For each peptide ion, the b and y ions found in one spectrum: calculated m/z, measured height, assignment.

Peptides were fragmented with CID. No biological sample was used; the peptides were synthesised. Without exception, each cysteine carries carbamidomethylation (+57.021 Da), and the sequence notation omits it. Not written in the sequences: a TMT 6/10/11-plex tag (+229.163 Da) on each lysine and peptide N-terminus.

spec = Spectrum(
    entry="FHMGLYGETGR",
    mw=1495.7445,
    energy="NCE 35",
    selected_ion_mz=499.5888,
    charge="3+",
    ms2={175.12: (10, "y(1)"), 232.14: (20, "y(2)"), 257.65: (90, "b(2)^2"), 323.17: (50, "b(3)^2"), 333.19: (130, "y(3)"), 341.66: (90, "y(6)^2"), 351.68: (799, "b(4)^2"), 377.24: (60, "b(1)"), 398.20: (30, "y(7)^2"), 408.23: (999, "b(5)^2"), 426.71: (30, "y(8)^2"), 462.23: (230, "y(4)"), 489.76: (509, "b(6)^2"), 492.23: (130, "y(9)^2"), 514.30: (559, "b(2)"), 518.27: (150, "b(7)^2"), 519.25: (969, "y(5)"), 560.76: (10, "y(10)^2"), 582.79: (160, "b(8)^2"), 633.31: (20, "b(9)^2"), 645.34: (40, "b(3)"), 661.82: (30, "b(10)^2"), 682.32: (879, "y(6)"), 702.36: (130, "b(4)"), 795.40: (100, "y(7)"), 815.44: (150, "b(5)"), 852.42: (210, "y(8)"), 983.46: (20, "y(9)")}
)

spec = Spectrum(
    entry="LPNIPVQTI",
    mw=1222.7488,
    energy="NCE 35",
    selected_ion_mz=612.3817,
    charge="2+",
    ms2={233.15: (70, "y(2)"), 343.25: (110, "b(1)"), 361.21: (60, "y(3)"), 554.35: (20, "b(3)"), 557.33: (809, "y(5)"), 667.43: (999, "b(4)"), 670.41: (20, "y(6)"), 863.56: (200, "b(6)"), 881.51: (70, "y(8)"), 991.61: (200, "b(7)")}
)

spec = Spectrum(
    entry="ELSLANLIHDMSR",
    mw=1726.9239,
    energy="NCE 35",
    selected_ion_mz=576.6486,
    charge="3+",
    ms2={175.12: (10, "y(1)"), 262.15: (10, "y(2)"), 323.14: (310, "y(5)^2"), 359.21: (20, "b(1)"), 379.68: (120, "y(6)^2"), 393.19: (170, "y(3)"), 436.23: (40, "y(7)^2"), 472.30: (30, "b(2)"), 493.25: (90, "y(8)^2"), 508.22: (320, "y(4)"), 528.77: (50, "y(9)^2"), 559.33: (230, "b(3)"), 610.86: (120, "b(9)^2"), 628.82: (20, "y(11)^2"), 645.28: (999, "y(5)"), 668.38: (140, "b(10)^2"), 672.41: (290, "b(4)"), 685.37: (20, "y(12)^2"), 733.90: (10, "b(11)^2"), 743.45: (240, "b(5)"), 758.36: (400, "y(6)"), 777.41: (40, "b(12)^2"), 857.49: (440, "b(6)"), 871.45: (60, "y(7)"), 970.58: (230, "b(7)"), 985.49: (40, "y(8)"), 1056.53: (20, "y(9)"), 1083.66: (130, "b(8)")}
)

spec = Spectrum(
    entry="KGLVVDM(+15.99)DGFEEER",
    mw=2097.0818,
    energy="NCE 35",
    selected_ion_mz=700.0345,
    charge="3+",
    ms2={304.16: (222, "y(2)"), 379.27: (222, "b(3)^2"), 428.80: (333, "b(4)^2"), 478.34: (333, "b(5)^2"), 535.85: (999, "b(6)^2"), 666.88: (777, "b(8)^2"), 766.34: (666, "y(6)"), 833.45: (222, "b(11)^2"), 897.97: (444, "b(12)^2"), 962.49: (222, "b(13)^2"), 1028.40: (222, "y(8)")}
)

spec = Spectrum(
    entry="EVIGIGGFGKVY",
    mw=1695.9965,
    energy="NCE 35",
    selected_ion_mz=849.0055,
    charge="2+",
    ms2={359.21: (360, "b(1)"), 458.28: (470, "b(2)"), 571.37: (420, "b(3)"), 628.39: (529, "b(4)"), 638.41: (50, "y(3)"), 695.43: (200, "y(4)"), 708.93: (909, "b(10)^2"), 741.47: (500, "b(5)"), 758.47: (959, "b(11)^2"), 798.49: (180, "b(6)"), 842.50: (30, "y(5)"), 855.51: (60, "b(7)"), 899.52: (220, "y(6)"), 956.54: (999, "y(7)"), 1002.58: (110, "b(8)"), 1059.60: (50, "b(9)"), 1069.62: (190, "y(8)"), 1126.65: (889, "y(9)"), 1239.73: (480, "y(10)"), 1338.80: (240, "y(11)")}
)

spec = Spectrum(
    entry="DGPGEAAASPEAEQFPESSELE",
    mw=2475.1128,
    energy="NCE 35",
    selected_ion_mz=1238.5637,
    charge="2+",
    ms2={477.22: (10, "y(4)"), 556.29: (10, "b(4)"), 564.25: (20, "y(5)"), 685.34: (110, "b(5)"), 756.37: (140, "b(6)"), 790.35: (609, "y(7)"), 827.41: (270, "b(7)"), 898.45: (859, "b(8)"), 937.41: (350, "y(8)"), 985.48: (999, "b(9)"), 1065.47: (180, "y(9)"), 1082.53: (10, "b(10)"), 1194.52: (170, "y(10)"), 1211.57: (120, "b(11)"), 1265.55: (60, "y(11)"), 1282.61: (190, "b(12)"), 1394.60: (10, "y(12)"), 1411.65: (220, "b(13)"), 1491.65: (779, "y(13)"), 1539.71: (330, "b(14)"), 1578.68: (579, "y(14)"), 1649.72: (120, "y(15)"), 1686.78: (659, "b(15)"), 1720.75: (80, "y(16)"), 1791.79: (40, "y(17)"), 1912.88: (40, "b(17)"), 1999.91: (20, "b(18)")}
)

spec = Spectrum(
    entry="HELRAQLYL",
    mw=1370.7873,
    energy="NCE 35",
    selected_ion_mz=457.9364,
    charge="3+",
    ms2={132.10: (10, "y(1)"), 295.17: (50, "y(2)"), 482.78: (40, "b(6)^2"), 539.32: (360, "b(7)^2"), 620.85: (999, "b(8)^2")}
)

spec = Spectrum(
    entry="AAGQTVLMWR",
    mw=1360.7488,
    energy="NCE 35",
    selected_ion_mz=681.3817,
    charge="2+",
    ms2={301.21: (360, "b(1)"), 361.20: (100, "y(2)"), 372.24: (220, "b(2)"), 429.27: (140, "b(3)"), 492.24: (140, "y(3)"), 531.28: (20, "y(9)^2"), 557.32: (280, "b(4)"), 605.32: (180, "y(4)"), 658.37: (500, "b(5)"), 704.39: (140, "y(5)"), 757.44: (739, "b(6)"), 805.44: (220, "y(6)"), 870.52: (999, "b(7)"), 933.50: (120, "y(7)"), 990.52: (480, "y(8)"), 1001.57: (749, "b(8)"), 1061.56: (659, "y(9)"), 1187.64: (180, "b(9)")}
)

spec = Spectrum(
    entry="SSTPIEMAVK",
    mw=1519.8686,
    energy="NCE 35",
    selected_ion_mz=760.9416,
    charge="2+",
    ms2={317.20: (100, "b(1)"), 376.28: (430, "y(1)"), 403.74: (10, "y(5)^2"), 404.23: (150, "b(2)"), 475.34: (220, "y(2)"), 505.28: (400, "b(3)"), 546.38: (190, "y(3)"), 602.84: (10, "y(9)^2"), 677.42: (320, "y(4)"), 715.42: (130, "b(5)"), 806.46: (150, "y(5)"), 844.46: (320, "b(6)"), 919.55: (50, "y(6)"), 975.50: (160, "b(7)"), 1016.60: (999, "y(7)"), 1046.54: (270, "b(8)"), 1117.65: (150, "y(8)"), 1145.61: (330, "b(9)"), 1204.68: (140, "y(9)")}
)

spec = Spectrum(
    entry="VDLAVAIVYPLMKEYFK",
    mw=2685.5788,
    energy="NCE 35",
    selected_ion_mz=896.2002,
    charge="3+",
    ms2={329.24: (172, "b(1)"), 343.71: (207, "y(3)^2"), 376.28: (655, "y(1)"), 444.27: (792, "b(2)"), 523.34: (448, "y(2)"), 557.35: (413, "b(3)"), 586.86: (138, "y(5)^2"), 628.39: (723, "b(4)"), 652.38: (586, "y(6)^2"), 686.41: (276, "y(3)"), 708.92: (103, "y(7)^2"), 727.46: (758, "b(5)"), 798.49: (999, "b(6)"), 815.45: (276, "y(4)"), 838.98: (792, "y(9)^2"), 888.51: (241, "y(10)^2"), 911.58: (517, "b(7)"), 936.58: (241, "b(13)^2"), 945.05: (483, "y(11)^2"), 980.57: (862, "y(12)^2"), 1001.10: (310, "b(14)^2"), 1010.64: (586, "b(8)"), 1030.11: (551, "y(13)^2"), 1065.63: (448, "y(14)^2"), 1082.63: (276, "b(15)^2"), 1122.17: (551, "y(15)^2"), 1156.16: (207, "b(16)^2"), 1172.71: (310, "y(5)"), 1173.71: (517, "b(9)"), 1179.68: (586, "y(16)^2"), 1303.75: (138, "y(6)"), 1383.84: (69, "b(11)"), 1416.83: (172, "y(7)"), 1513.89: (517, "y(8)"), 1514.89: (448, "b(12)"), 1676.95: (207, "y(9)"), 1776.02: (103, "y(10)")}
)

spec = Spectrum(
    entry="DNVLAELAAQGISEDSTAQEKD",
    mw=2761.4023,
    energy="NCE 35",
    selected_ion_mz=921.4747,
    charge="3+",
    ms2={345.20: (10, "b(1)"), 491.30: (150, "y(2)"), 558.31: (50, "b(3)"), 561.78: (40, "y(8)^2"), 620.35: (210, "y(3)"), 626.30: (10, "y(9)^2"), 669.81: (20, "y(10)^2"), 671.39: (70, "b(4)"), 726.36: (20, "y(11)^2"), 742.43: (80, "b(5)"), 748.40: (270, "y(4)"), 754.87: (30, "y(12)^2"), 818.90: (30, "y(13)^2"), 819.44: (210, "y(5)"), 854.42: (100, "y(14)^2"), 871.47: (370, "b(6)"), 889.93: (999, "y(15)^2"), 984.56: (150, "b(7)"), 1007.52: (120, "y(7)"), 1055.59: (250, "b(8)"), 1122.55: (140, "y(8)"), 1126.63: (170, "b(9)"), 1251.59: (50, "y(9)"), 1254.69: (250, "b(10)"), 1311.71: (40, "b(11)"), 1338.62: (120, "y(10)"), 1424.79: (150, "b(12)"), 1508.73: (20, "y(12)"), 1511.83: (20, "b(13)"), 1640.87: (10, "b(14)")}
)

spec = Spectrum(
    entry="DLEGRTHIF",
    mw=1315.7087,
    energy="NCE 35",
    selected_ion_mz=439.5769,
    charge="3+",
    ms2={166.09: (50, "y(1)"), 279.17: (40, "y(2)"), 345.20: (30, "b(1)"), 365.70: (180, "y(6)^2"), 430.22: (20, "y(7)^2"), 458.28: (10, "b(2)"), 486.77: (40, "y(8)^2"), 519.78: (999, "b(7)^2"), 576.32: (200, "b(8)^2"), 587.32: (90, "b(3)")}
)

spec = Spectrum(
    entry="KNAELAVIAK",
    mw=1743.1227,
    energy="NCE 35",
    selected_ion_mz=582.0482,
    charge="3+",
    ms2={280.70: (10, "y(3)^2"), 294.22: (10, "b(1)^2"), 351.24: (20, "b(2)^2"), 376.28: (180, "y(1)"), 386.76: (40, "b(3)^2"), 447.31: (480, "y(2)"), 451.28: (460, "b(4)^2"), 507.82: (579, "b(5)^2"), 543.34: (999, "b(6)^2"), 560.40: (509, "y(3)"), 592.87: (539, "b(7)^2"), 649.42: (470, "b(8)^2"), 659.47: (230, "y(4)"), 684.93: (90, "b(9)^2"), 730.50: (160, "y(5)"), 843.59: (80, "y(6)"), 901.55: (20, "b(4)"), 972.63: (20, "y(7)"), 1014.63: (10, "b(5)"), 1085.67: (30, "b(6)"), 1184.74: (20, "b(7)")}
)

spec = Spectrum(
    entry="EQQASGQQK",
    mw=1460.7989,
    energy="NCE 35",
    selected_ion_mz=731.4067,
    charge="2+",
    ms2={345.21: (10, "y(4)^2"), 359.21: (769, "b(1)"), 376.28: (609, "y(1)"), 424.25: (40, "y(6)^2"), 487.27: (559, "b(2)"), 488.27: (220, "y(7)^2"), 504.33: (619, "y(2)"), 615.33: (999, "b(3)"), 632.39: (220, "y(3)"), 686.37: (939, "b(4)"), 689.41: (609, "y(4)"), 773.40: (490, "b(5)"), 776.45: (909, "y(5)"), 830.42: (330, "b(6)"), 847.48: (959, "y(6)"), 958.48: (360, "b(7)"), 975.54: (679, "y(7)"), 1086.54: (699, "b(8)"), 1103.60: (879, "y(8)")}
)